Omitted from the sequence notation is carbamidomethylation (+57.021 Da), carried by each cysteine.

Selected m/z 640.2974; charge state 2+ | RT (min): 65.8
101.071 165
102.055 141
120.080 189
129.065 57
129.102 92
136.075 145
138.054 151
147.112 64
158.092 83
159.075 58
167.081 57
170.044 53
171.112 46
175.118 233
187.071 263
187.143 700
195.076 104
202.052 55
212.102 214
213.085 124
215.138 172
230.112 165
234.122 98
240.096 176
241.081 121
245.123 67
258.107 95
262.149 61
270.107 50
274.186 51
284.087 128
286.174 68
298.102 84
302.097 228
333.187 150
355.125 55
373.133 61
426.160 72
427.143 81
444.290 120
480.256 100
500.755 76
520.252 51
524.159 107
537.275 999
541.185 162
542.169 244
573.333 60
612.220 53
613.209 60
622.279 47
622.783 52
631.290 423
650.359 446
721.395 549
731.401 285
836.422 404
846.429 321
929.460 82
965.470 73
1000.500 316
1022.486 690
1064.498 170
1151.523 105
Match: QEGEDAIGFASR [99%]
PTMs: none; Chemical formula: C53H82N16O21; Monoisotopic mass: 1278.5840 Da; Error: -3.0 ppm; Explained intensity: 64%; Taxon: Mytilus edulis; Residues whose order the peaks leave open: none
Fragment assignments:
175.118,y1
262.149,y2
333.187,y3
480.256,y4
537.275,y5
650.359,y6
721.395,y7
836.422,y8
965.470,y9
1022.486,y10
1151.523,y11
258.107,b2
158.092,y1-NH3
245.123,y2-NH3
520.252,y5-NH3
240.096,b2-H2O
241.081,b2-NH3
298.102,b3-NH3
426.160,b4-H2O
427.143,b4-NH3
541.185,b5-H2O
542.169,b5-NH3
612.220,b6-H2O
613.209,b6-NH3
101.071,a1
230.112,a2
631.290,precursor-H2O++
159.075,int. AS
171.112,int. IG
187.071,int. EG
284.087,int. GED-H2O
302.097,int. GED
373.133,int. GEDA
102.055,E immonium
120.080,F immonium

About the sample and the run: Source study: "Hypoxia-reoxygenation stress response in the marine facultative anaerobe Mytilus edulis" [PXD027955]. The sample was sourced from Mytilus edulis. Sample conditions: material: digestive gland mitochondria; extract: phosphoprotein enrichment; treatment: normoxic control. The proteins were cleaved with trypsin. Spectra were acquired on Q Exactive.